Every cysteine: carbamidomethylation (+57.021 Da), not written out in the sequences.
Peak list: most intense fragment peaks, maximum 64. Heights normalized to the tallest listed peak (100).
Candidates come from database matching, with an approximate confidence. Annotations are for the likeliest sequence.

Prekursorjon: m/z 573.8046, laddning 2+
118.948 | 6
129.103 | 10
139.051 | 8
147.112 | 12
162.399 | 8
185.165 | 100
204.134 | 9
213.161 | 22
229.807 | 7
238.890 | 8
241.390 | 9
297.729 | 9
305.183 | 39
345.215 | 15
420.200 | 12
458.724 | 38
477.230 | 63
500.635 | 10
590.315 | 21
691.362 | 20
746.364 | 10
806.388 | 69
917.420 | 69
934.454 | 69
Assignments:
147.112,y(1)
204.134,y(2)
305.183,y(3)
477.230,y(5)
590.315,y(6)
691.362,y(7)
806.388,y(8)
934.454,y(9)
213.161,b(2)
129.103,y(1)-H2O
917.420,y(9)-NH3
458.724,y(9)-H2O²⁺
185.165,a(2)
Suggested sequence: VIQDTIGDTGK
Confidence: 99%
Modified residues: none; Molecular formula: C48H83N13O19; Calculated monoisotopic mass: 1145.5928 Da; Mass error: +1.6 ppm; Matched intensity: 84%; Bond coverage: 8 of 10; Observed mass: 1145.595 Da

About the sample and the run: Sample organism: Homo sapiens. Fragmentation technique: HCD.